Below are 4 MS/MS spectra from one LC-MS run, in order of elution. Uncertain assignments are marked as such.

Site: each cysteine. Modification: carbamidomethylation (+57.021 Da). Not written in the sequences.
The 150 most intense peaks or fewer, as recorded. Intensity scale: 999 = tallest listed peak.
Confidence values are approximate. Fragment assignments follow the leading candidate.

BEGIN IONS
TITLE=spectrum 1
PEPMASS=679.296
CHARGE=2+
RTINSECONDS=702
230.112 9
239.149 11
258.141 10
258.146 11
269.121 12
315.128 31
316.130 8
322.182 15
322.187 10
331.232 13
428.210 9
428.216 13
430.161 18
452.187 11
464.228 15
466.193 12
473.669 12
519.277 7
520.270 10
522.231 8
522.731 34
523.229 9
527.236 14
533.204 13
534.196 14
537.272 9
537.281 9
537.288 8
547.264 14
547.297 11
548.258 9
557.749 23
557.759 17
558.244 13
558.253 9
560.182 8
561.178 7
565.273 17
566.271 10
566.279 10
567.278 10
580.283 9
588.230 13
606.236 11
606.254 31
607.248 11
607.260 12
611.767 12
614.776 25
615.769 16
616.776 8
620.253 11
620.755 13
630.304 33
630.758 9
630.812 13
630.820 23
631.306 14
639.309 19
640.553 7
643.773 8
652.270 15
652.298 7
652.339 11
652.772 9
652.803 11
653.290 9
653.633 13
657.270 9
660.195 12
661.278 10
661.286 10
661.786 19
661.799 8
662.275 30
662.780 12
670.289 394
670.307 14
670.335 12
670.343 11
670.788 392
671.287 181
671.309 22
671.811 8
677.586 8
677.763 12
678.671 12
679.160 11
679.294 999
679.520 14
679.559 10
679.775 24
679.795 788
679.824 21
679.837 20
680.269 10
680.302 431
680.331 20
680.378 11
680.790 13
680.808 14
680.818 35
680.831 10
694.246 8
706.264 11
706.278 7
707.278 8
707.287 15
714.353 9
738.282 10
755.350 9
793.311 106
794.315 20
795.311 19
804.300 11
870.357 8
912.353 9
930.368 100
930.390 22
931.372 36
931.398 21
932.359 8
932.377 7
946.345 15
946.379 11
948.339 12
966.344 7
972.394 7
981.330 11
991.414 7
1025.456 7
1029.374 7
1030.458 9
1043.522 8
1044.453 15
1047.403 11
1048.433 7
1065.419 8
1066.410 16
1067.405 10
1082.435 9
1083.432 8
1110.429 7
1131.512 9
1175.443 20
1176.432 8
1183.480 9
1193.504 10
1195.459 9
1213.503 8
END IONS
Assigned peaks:
y5 706.278
y6 793.311
y7 930.368
y8²⁺ 522.231
y9²⁺ 557.749
y10²⁺ 614.776
b3 315.128
b4 428.216
b5 565.273
b6 652.298
b10²⁺ 606.236
y2-NH3 258.146
y7-H2O 912.353
y8-H2O 1025.456
y10-NH3²⁺ 606.254
b5-H2O 547.264
b9-H2O 1065.419
b9-H2O²⁺ 533.204
a5 537.281
precursor-H3PO4²⁺ 630.304
precursor-H2O²⁺ 670.289
precursor²⁺ 679.294
internal-TQ 230.112
internal-ALH 322.187
b3 13C 316.130
y9²⁺ 13C 558.253
b5 13C 566.271
b5 13C 566.279
precursor-H3PO4²⁺ 13C 630.812
y6 13C 794.315
y6 13C2 795.311
y7 13C 931.372
y7 13C2 932.377
Sequences that fit:
* ENALHSY[+79.9663]STQK: 99%
Modifications: phosphorylation on Y7
Matched intensity: 39%
Bonds covered: 7 of 10
Stretches of unproven order: Y7-Q10

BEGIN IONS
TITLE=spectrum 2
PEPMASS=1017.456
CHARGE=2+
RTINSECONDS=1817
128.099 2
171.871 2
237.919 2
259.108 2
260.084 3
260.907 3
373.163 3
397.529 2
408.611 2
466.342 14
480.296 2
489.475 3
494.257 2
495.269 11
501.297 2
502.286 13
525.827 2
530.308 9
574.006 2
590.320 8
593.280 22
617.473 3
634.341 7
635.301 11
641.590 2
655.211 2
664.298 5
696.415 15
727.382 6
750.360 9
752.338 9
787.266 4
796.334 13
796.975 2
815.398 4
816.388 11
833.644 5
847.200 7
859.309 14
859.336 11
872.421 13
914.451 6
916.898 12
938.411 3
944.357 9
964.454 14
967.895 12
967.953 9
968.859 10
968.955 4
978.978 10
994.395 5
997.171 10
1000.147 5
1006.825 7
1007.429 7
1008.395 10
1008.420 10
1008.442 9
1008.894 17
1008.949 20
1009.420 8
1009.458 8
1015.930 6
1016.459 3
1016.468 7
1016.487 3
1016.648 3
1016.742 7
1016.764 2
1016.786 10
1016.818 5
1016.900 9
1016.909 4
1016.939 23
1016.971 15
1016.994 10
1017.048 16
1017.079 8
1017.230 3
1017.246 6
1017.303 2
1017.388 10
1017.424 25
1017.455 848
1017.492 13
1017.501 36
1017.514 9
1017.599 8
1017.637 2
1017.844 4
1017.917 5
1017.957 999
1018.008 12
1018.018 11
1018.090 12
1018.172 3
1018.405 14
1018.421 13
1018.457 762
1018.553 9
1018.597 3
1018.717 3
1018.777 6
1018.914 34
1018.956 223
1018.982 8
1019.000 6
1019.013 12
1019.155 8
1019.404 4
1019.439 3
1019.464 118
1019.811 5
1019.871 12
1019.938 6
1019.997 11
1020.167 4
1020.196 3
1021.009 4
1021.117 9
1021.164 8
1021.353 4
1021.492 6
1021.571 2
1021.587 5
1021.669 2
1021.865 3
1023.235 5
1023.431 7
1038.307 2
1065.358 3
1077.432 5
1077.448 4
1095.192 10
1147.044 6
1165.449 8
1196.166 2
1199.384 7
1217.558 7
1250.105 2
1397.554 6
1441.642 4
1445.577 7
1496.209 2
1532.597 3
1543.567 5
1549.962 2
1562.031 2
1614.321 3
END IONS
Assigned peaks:
y5 593.280
y8 964.454
y11 1445.577
y12 1532.597
b5 502.286
b12 1441.642
precursor-H2O²⁺ 1008.442
precursor-NH3²⁺ 1008.949
precursor²⁺ 1017.455
precursor-NH3²⁺ 13C 1009.458
Sequences that fit:
* TTSVISHTY[+79.9663]EEIETESK: 80%
* TTSVISHT[+79.9663]YEEIETESK: 5%

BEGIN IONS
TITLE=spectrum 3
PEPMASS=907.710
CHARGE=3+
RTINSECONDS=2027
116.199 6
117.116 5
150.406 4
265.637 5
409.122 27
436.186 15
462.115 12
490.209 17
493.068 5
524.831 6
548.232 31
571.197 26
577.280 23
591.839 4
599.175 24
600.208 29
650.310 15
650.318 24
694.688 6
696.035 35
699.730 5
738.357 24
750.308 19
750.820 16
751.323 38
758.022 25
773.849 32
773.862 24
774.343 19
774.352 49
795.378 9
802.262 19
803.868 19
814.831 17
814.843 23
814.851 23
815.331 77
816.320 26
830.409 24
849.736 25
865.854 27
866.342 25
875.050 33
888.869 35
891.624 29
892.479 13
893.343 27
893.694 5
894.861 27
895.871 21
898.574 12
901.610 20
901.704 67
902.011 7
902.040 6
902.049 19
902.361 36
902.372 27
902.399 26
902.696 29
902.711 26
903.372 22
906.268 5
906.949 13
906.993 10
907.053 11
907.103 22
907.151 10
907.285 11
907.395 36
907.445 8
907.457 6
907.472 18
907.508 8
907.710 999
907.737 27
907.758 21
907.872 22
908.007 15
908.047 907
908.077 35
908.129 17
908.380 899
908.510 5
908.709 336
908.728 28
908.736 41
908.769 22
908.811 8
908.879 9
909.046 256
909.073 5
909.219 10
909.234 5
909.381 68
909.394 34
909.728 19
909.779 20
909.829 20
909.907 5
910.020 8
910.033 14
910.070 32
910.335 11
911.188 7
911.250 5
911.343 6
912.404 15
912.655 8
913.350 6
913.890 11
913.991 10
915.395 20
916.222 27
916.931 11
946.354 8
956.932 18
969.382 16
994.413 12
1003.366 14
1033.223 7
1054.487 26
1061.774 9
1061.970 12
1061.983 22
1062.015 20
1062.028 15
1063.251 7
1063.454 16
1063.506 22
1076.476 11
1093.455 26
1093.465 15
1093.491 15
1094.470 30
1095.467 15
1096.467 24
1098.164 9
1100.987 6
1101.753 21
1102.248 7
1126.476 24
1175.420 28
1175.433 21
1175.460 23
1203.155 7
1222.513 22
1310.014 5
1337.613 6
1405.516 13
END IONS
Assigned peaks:
y3 436.186
y5 650.318
y6 893.343
y8 1093.465
y9 1222.513
y12²⁺ 773.849
y17²⁺ 1061.983
b3 462.115
b4 599.175
b7 946.354
b9 1175.433
b12²⁺ 750.308
b13²⁺ 814.831
precursor-H3PO4³⁺ 875.050
precursor-H2O³⁺ 901.704
precursor-NH3³⁺ 902.049
precursor³⁺ 907.710
y12²⁺ 13C 774.352
precursor-H2O³⁺ 13C 902.040
Sequences that fit:
* MY[+79.9663]SHPLHNDPNLETVY[+79.9663]TLCEK: 90%
Modifications: phosphorylation on Y2 and phosphorylation on Y16
Matched intensity: 23%
Bonds covered: 9 of 20
Stretches of unproven order: M1-S3, P5-H7, N8-D9, P10-L12, T14-V15, T17-L18, C19-K21

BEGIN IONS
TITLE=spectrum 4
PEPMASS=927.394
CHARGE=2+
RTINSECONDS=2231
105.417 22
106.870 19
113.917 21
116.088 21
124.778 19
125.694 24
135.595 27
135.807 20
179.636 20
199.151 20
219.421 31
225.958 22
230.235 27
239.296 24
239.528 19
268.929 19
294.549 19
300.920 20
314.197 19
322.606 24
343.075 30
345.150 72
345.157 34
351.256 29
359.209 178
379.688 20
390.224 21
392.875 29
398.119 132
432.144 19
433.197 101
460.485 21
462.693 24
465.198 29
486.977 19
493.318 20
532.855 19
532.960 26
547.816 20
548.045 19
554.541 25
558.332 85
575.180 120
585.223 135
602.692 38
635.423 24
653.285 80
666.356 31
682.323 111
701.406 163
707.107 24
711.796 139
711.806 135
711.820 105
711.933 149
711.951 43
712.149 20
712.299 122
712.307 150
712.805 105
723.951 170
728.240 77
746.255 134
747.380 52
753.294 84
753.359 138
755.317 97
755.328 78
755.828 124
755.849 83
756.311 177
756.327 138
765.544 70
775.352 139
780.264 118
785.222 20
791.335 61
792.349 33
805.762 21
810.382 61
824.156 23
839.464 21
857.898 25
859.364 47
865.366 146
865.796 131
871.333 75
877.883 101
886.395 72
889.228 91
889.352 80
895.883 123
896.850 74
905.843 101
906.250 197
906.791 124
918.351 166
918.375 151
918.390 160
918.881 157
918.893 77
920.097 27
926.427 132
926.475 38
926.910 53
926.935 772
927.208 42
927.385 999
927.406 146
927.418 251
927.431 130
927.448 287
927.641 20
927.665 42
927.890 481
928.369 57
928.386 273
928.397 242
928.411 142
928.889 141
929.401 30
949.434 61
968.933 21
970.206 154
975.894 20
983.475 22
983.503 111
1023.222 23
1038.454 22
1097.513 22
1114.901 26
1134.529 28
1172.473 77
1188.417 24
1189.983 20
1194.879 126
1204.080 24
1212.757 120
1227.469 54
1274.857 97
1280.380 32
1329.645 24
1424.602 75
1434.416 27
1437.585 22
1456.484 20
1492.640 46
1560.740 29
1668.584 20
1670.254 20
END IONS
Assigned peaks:
y6 682.323
y7 753.359
y12²⁺ 711.796
y13²⁺ 755.317
b3 345.157
b7 871.333
b10 1172.473
y8-NH3 865.366
y8-NH3²⁺ 433.197
precursor-H2O²⁺ 918.390
precursor-H2O²⁺ 13C 918.893
Sequences that fit:
* SWASPVY[+79.9663]TEADGTFSR: 90%
Modifications: phosphorylation on Y7
Matched intensity: 9%
Bonds covered: 5 of 15
Stretches of unproven order: S1-A3, P5-Y7, T8-E9, D11-R16

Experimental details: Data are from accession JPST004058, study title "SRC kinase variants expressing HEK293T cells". The specimen is from Homo sapiens. Cleavage enzyme: trypsin.